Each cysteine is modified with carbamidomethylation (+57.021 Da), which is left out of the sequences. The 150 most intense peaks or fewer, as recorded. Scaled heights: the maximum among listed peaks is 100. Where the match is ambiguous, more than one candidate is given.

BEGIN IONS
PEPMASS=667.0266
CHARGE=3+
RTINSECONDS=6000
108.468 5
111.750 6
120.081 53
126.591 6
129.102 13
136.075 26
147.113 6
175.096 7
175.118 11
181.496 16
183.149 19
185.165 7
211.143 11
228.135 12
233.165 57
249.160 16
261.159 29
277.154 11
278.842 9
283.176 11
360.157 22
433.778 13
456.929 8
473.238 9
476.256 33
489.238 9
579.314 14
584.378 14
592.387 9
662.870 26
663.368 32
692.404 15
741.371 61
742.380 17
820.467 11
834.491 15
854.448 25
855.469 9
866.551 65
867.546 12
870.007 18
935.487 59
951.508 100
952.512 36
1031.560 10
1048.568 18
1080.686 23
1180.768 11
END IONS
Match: KLSSYLQDIPLGFFQSR (secure, 99%)
PTMs: none
Chemical formula: C93H143N23O26
Share of listed intensity explained: 52%
Backbone bonds with an ion: 8 of 16
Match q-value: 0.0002
Species: Toxoplasma gondii
Order not fixed by the main ion series: K1-Y5, G12-S16
Peak labels: 120.08 is immonium F, 136.08 is immonium Y, 175.12 is y1+, 183.15 is int(IP-CO), 211.14 is int(IP), 249.16 is int(YL-CO), 277.15 is int(YL), 476.26 is y8++, 579.31 is b5+, 692.40 is b6+, 741.37 is y6+, 742.38 is y6+ isotope, 820.47 is b7+, 854.45 is y7+, 935.49 is b8+, 951.51 is y8+, 952.51 is y8+ isotope, 1048.57 is b9+

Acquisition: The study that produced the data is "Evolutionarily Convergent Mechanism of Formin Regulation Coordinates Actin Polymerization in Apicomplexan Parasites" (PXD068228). Derived from Toxoplasma gondii ME49. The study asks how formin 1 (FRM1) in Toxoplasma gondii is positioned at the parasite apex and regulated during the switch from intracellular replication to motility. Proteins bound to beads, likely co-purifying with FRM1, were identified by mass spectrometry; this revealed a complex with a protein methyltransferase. The sample: strain: ME49; extract: in-gel tryptic digest. Proteins were subjected to digestion with trypsin. Tandem mass spectra were obtained on Orbitrap Eclipse.